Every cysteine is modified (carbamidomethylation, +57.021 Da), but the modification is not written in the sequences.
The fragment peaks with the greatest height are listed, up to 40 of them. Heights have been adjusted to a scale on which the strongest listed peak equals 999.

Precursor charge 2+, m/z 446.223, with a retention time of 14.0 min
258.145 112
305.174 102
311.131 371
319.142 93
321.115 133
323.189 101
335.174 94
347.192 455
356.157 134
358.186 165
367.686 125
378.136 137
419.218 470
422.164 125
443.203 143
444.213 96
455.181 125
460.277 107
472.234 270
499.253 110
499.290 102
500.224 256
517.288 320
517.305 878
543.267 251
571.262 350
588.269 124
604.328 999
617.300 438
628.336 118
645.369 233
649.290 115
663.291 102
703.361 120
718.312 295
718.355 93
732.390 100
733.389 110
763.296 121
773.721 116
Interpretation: EGTSGIAEK, confident, 98%
Elemental formula: C36H62N10O16; Neutral mass: 890.431 Da; Stretches of unproven order: E1-T3, A7-K9
Interpreted peaks:
- 258.145: y2-H2O
- 347.192: y3
- 460.277: y4
- 499.290: y5-H2O
- 517.305: y5
- 604.328: y6

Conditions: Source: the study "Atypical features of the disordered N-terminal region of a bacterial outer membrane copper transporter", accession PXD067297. The biological material was derived from Caulobacter vibrioides NA1000. Peptides were generated by digestion with trypsin. Instrument = timsTOF Pro.